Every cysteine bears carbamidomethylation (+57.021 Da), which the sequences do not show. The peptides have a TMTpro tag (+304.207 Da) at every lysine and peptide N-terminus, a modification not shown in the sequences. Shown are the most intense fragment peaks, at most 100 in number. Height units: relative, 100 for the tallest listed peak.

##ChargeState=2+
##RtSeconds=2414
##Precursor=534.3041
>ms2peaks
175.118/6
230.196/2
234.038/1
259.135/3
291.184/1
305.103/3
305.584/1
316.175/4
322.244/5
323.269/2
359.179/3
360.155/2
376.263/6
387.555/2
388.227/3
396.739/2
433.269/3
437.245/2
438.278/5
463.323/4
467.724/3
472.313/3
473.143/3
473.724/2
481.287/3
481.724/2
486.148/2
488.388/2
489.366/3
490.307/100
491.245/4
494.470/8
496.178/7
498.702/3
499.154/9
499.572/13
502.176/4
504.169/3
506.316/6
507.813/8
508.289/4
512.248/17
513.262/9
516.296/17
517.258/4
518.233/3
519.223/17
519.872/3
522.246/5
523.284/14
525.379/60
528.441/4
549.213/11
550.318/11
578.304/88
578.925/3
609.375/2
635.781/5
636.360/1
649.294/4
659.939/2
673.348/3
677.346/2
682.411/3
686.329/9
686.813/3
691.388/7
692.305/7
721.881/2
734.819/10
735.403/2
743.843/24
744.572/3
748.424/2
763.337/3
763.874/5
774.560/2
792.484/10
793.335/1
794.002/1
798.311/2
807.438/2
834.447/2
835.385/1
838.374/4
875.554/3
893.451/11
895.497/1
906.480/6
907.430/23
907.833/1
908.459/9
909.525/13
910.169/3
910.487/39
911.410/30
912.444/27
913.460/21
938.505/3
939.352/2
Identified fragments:
y1 +R	175.118
y4 +LTT	490.307
b1 +A	376.263
b3 +SD	578.304
b4 +L	691.388
y2-NH3	259.135
a3	550.318
Likeliest peptide: ASDLTTR
Est. probability: 0.65
Alternatives: ASDITTR [0.30]
Mass alone cannot separate the I and L versions.
Measured neutral mass: 1066.594 Da

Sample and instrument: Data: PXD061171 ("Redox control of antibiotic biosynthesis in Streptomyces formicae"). The sample was prepared from Streptomyces formicae. Conditions of this sample: material: whole-cell biomass; medium: SFM agar; time: 5 days growth. Proteolysis was carried out with trypsin. Fragmentation: CID; instrument: Orbitrap Eclipse.